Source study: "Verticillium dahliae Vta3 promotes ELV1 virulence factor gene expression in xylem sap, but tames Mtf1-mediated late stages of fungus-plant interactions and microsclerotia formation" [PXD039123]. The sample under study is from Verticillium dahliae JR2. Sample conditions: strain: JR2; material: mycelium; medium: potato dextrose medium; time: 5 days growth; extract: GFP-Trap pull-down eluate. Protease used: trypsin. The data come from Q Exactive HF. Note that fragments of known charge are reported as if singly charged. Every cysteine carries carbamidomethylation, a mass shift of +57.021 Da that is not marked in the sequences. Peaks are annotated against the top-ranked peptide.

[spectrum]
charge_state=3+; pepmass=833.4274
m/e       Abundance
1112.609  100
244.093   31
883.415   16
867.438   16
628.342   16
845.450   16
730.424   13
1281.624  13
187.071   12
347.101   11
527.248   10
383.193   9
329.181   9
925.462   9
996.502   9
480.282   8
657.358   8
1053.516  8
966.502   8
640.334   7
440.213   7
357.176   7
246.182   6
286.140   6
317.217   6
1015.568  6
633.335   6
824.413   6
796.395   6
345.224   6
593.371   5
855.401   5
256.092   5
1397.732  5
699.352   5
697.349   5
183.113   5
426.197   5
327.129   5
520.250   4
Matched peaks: no assignments
Best candidate: no reliable match